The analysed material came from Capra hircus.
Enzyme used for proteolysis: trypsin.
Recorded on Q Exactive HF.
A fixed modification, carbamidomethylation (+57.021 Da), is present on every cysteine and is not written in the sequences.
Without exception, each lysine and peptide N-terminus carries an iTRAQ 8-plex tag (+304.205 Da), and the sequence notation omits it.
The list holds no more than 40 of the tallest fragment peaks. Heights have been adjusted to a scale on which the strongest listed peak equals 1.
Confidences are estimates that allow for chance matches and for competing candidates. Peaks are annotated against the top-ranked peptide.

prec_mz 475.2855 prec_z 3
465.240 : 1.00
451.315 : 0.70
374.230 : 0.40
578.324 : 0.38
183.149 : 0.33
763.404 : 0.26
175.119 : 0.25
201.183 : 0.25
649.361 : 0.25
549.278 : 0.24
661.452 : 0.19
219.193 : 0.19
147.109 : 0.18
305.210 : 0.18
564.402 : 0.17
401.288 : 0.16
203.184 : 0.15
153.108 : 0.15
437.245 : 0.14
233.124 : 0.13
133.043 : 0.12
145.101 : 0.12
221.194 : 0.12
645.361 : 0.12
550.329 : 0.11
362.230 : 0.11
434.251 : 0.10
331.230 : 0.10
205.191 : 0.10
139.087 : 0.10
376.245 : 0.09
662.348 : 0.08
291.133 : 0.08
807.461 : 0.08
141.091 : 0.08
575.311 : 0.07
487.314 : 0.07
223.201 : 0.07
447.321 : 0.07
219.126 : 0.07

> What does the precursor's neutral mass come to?
Multiplying (m/z − 1.00728) by 3 gives a neutral mass of 1422.835 Da.

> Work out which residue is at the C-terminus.
K, lysine.

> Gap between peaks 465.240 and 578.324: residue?
Delta = 113.084; match: leucine or isoleucine (L/I) (residue mass 113.084).

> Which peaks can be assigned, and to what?
451.315 -> y1 +K | 564.402 -> y2 +I | 661.452 -> y3 +P | 331.230 -> y3^2 | 465.240 -> b1 +C | 578.324 -> b2 +I | 649.361 -> b3 +A | 763.404 -> b4 +N | 437.245 -> a1 | 550.329 -> a2 | 133.043 -> imm C(cam) | 305.210 -> tag ion

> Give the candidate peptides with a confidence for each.
CIANPIK, probability 99%

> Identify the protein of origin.
Isoaspartyl peptidase/L-asparaginase (ASRGL1, A0A452FZP6), residues 98 to 104.

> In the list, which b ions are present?
b1, b2, b3 and b4.

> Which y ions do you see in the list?
y1, y2 and y3.

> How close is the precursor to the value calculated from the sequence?
The theoretical value, m/z 475.2899, yields a relative error of -9.2 ppm.